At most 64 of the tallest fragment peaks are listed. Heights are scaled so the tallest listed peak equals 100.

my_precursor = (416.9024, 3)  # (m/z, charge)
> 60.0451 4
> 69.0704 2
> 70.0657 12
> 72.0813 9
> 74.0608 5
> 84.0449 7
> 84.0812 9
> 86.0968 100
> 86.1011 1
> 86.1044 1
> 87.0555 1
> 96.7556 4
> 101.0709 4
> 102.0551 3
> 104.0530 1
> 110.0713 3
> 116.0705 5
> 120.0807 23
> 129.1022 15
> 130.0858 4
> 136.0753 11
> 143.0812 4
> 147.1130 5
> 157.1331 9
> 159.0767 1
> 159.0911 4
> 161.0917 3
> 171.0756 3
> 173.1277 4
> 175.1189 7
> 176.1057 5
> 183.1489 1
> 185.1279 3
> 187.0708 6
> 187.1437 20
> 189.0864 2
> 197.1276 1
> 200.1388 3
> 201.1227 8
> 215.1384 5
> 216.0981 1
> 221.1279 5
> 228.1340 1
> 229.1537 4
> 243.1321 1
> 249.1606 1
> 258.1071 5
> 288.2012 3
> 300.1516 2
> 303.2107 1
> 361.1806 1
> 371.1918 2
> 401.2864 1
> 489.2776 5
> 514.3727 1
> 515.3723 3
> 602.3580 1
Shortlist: {"LADALYIADRK": "99%"}
Modifications: none
Chemical formula: C56H93N15O17
Precursor error: -1.6 ppm
Share of listed intensity explained: 51%
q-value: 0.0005
Protein: SKI-interacting protein SKIP SNW domain-containing protein (TRIADDRAFT_51016, B3SAC1)
Order not shown by the fragments: L1-A2, L5-Y6, A8-D9
Assignments:
> 60.0451 4 (unassigned)
> 69.0704 2 (unassigned)
> 70.0657 12 (unassigned)
> 72.0813 9 (unassigned)
> 74.0608 5 (y1 2+)
> 84.0449 7 (unassigned)
> 84.0812 9 (imm. K-NH3)
> 86.0968 100 (imm. L/I)
> 86.1011 1 (unassigned)
> 86.1044 1 (unassigned)
> 87.0555 1 (unassigned)
> 96.7556 4 (unassigned)
> 101.0709 4 (unassigned)
> 102.0551 3 (unassigned)
> 104.0530 1 (unassigned)
> 110.0713 3 (unassigned)
> 116.0705 5 (unassigned)
> 120.0807 23 (unassigned)
> 129.1022 15 (y1-H2O)
> 130.0858 4 (y1-NH3)
> 136.0753 11 (imm. Y)
> 143.0812 4 (unassigned)
> 147.1130 5 (y1)
> 157.1331 9 (a2)
> 159.0767 1 (int(AD-CO))
> 159.0911 4 (unassigned)
> 161.0917 3 (unassigned)
> 171.0756 3 (unassigned)
> 173.1277 4 (unassigned)
> 175.1189 7 (unassigned)
> 176.1057 5 (unassigned)
> 183.1489 1 (unassigned)
> 185.1279 3 (b2)
> 187.0708 6 (int(AD))
> 187.1437 20 (unassigned)
> 189.0864 2 (unassigned)
> 197.1276 1 (unassigned)
> 200.1388 3 (unassigned)
> 201.1227 8 (unassigned)
> 215.1384 5 (unassigned)
> 216.0981 1 (unassigned)
> 221.1279 5 (unassigned)
> 228.1340 1 (unassigned)
> 229.1537 4 (unassigned)
> 243.1321 1 (unassigned)
> 249.1606 1 (unassigned)
> 258.1071 5 (int(ADA))
> 288.2012 3 (unassigned)
> 300.1516 2 (b3)
> 303.2107 1 (y2)
> 361.1806 1 (unassigned)
> 371.1918 2 (b4)
> 401.2864 1 (unassigned)
> 489.2776 5 (y4)
> 514.3727 1 (unassigned)
> 515.3723 3 (unassigned)
> 602.3580 1 (y5)

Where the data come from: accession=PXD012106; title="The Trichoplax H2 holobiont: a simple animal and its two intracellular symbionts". This sample is of Trichoplax sp. H2 origin. Sample details: material: whole animals. Digested with trypsin. Recorded with HCD fragmentation (instrument: Q Exactive).